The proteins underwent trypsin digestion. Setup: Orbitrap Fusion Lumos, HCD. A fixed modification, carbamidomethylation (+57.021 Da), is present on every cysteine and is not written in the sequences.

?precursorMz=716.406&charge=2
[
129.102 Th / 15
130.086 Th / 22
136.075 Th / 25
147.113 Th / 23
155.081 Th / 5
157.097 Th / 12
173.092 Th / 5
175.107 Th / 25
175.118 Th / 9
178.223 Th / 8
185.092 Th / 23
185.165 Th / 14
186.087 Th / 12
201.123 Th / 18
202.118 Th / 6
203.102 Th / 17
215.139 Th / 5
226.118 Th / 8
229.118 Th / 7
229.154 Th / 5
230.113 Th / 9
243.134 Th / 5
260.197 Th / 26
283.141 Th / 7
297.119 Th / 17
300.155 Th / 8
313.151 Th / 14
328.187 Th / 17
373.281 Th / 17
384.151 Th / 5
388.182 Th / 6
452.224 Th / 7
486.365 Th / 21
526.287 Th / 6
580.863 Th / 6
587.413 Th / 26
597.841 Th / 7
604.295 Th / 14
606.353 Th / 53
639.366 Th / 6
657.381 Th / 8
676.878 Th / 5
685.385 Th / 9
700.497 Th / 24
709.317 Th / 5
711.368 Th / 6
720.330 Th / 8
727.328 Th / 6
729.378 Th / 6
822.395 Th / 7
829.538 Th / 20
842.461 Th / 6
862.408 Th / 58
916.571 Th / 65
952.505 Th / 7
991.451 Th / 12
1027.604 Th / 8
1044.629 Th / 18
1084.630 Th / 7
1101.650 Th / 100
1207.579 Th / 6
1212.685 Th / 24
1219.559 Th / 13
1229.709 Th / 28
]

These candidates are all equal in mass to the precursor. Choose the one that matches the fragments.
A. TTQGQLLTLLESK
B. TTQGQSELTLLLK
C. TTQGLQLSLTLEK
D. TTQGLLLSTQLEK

It's B: TTQGQSELTLLLK. For the b and y ions, the match counts are 7 for A, 13 for B, 6 for C and 6 for D.

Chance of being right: 99%
Annotation: 1101.650 -> y10, 916.571 -> y8, 606.353 -> y11-H2O++, 1229.709 -> y11, 587.413 -> y5, 260.197 -> y2, 175.107 -> a2, 1212.685 -> y11-NH3, 700.497 -> y6, 185.092 -> b2-H2O, 147.113 -> y1, 130.086 -> y1-NH3, 486.365 -> y4, 829.538 -> y7, 1044.629 -> y9, 203.102 -> b2, 373.281 -> y3, 129.102 -> y1-H2O, 313.151 -> b3-H2O, 186.087 -> int. QG, 230.113 -> int. TQ, 1027.604 -> y9-NH3, 1084.630 -> y10-NH3, 388.182 -> b4, 202.118 -> int. TQ-CO, 243.134 -> int. EL, 215.139 -> int. LT